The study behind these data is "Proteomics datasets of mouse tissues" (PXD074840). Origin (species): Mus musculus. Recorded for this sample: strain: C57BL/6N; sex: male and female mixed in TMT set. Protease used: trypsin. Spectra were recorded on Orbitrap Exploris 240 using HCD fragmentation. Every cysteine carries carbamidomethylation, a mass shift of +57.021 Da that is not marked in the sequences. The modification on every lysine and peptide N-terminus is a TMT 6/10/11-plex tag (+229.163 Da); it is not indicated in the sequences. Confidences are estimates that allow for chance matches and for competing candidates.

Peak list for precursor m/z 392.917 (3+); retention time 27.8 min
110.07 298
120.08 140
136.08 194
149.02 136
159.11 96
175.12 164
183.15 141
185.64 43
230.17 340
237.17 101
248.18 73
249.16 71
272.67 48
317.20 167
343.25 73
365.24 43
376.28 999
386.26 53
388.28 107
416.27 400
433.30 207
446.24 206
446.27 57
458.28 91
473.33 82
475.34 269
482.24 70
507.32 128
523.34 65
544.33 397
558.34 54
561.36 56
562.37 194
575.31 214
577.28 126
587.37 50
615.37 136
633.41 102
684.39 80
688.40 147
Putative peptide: SVQASVK, 99%
Mods: only the fixed ones
Elemental formula: C46[13C]8H95N11[15N]2O15
Calculated mass: 1175.7280 Da
Share of listed intensity explained: 50%
Protein's organism: Mus musculus
Observed mass: 1175.729 Da
Order taken from the database: none
Interpreted peaks: 230.17 is tag ion | 317.20 is b1 | 376.28 is y1 | 388.28 is a2 | 416.27 is b2 | 475.34 is y2 | 544.33 is b3 | 562.37 is y3 | 587.37 is a4 | 615.37 is b4 | 633.41 is y4 | 684.39 is b5-H2O